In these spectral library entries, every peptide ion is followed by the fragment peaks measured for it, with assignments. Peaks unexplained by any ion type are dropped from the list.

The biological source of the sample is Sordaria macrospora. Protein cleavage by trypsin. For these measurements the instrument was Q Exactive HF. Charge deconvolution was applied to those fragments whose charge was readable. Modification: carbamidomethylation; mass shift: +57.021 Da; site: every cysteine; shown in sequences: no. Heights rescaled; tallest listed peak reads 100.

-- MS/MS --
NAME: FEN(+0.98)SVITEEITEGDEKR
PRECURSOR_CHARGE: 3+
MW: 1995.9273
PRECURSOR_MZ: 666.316
175.119 19 (y1+)
185.165 4 (int VI-CO)
197.129 6 (int IT-H2O)
203.067 5 (int N(+0.98)S)
213.161 5 (int VI)
215.140 8 (int IT)
249.124 83 (a2+)
259.091 3 (int EE)
277.119 29 (b2+)
284.125 29 (int N(+0.98)SV-H2O)
302.134 22 (int N(+0.98)SV)
303.214 12 (y2+)
360.141 13 (int TEE)
415.219 7 (int N(+0.98)SVI)
432.258 17 (y3+)
473.228 10 (int ITEE)
603.288 5 (y10++)
604.306 37 (y5+)
715.342 2 (y6-H2O+)
733.349 29 (y6+)
759.886 5 (y13++)
774.363 8 (b7-H2O+)
834.396 79 (y7+)
947.481 35 (y8+)
1058.507 8 (y9-H2O+)
1076.524 35 (y9+)
1205.565 34 (y10+)
1288.594 6 (y11-H2O+)
1306.612 100 (y11+)
1419.699 44 (y12+)
1720.821 16 (y15+)
1831.843 3 (y16-H2O+)
1849.875 4 (y16+)
Confidence in the match: 98%

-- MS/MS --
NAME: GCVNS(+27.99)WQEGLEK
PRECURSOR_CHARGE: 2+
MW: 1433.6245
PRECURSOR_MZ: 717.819
101.072 10 (immonium Q)
102.055 4 (immonium E)
129.103 10 (y1-H2O+)
130.086 6 (y1-NH3+)
133.044 7 (immonium C(cam))
147.113 12 (y1+)
159.092 6 (immonium W)
190.065 20 (a2+)
214.119 5 (int VN)
218.060 100 (b2+)
258.144 10 (y2-H2O+)
276.155 11 (y2+)
317.127 9 (b3+)
329.145 2 (int VNS(+27.99))
389.240 4 (y3+)
446.261 34 (y4+)
557.291 7 (y5-H2O+)
575.305 22 (y5+)
685.355 3 (y6-H2O+)
703.362 18 (y6+)
889.446 14 (y7+)
986.449 7 (y8-H2O+)
1004.471 25 (y8+)
1101.477 9 (y9-NH3+)
1118.511 58 (y9+)
1217.580 27 (y10+)
Confidence in the match: 90%

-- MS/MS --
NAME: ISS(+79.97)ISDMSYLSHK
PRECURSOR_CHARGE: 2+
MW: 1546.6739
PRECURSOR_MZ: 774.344
110.072 7 (immonium H)
129.103 11 (y1-H2O+)
147.113 8 (y1+)
173.129 13 (a2+)
183.113 7 (b2-H2O+)
201.124 15 (b2+)
225.099 9 (int SH)
266.161 9 (y2-H2O+)
270.145 39 (b3-H3PO4+)
284.172 19 (y2+)
350.110 5 (b3-H2O+)
368.122 6 (b3+)
371.204 32 (y3+)
383.231 10 (b4-H3PO4+)
484.286 19 (y4+)
647.353 13 (y5+)
734.385 28 (y6+)
865.424 25 (y7+)
980.453 18 (y8+)
1049.471 9 (y9-H2O+)
1067.484 72 (y9+)
1180.567 16 (y10+)
1249.590 100 (y11-H3PO4+)
1336.624 22 (y12-H3PO4+)
Confidence in the match: 95%

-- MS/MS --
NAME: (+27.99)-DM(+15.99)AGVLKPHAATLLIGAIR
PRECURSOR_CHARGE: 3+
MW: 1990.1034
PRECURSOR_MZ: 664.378
175.120 26 (y1+)
215.140 8 (int TL)
227.067 8 (b2-CH4SO+)
228.135 8 (int AGV)
235.120 16 (int PH)
242.187 11 (int LK)
273.055 6 (b2-H2O+)
291.065 75 (b2+)
344.091 6 (b3-H2O+)
355.125 13 (b4-CH4SO+)
362.102 20 (b3+)
401.113 8 (b4-H2O+)
416.263 34 (y4+)
419.124 42 (b4+)
518.193 12 (b5+)
529.348 41 (y5+)
642.431 40 (y6+)
755.514 23 (y7+)
856.567 31 (y8+)
927.602 34 (y9+)
929.484 8 (b9-CH4SO+)
965.490 7 (a9+)
993.484 18 (b9+)
998.643 32 (y10+)
1000.520 7 (b10-CH4SO+)
1218.597 26 (b12-H2O+)
1232.751 100 (y12+)
1236.601 12 (b12+)
1360.849 17 (y13+)
1473.933 12 (y14+)
1630.023 32 (y16+)
1701.064 15 (y17+)
Confidence in the match: 90%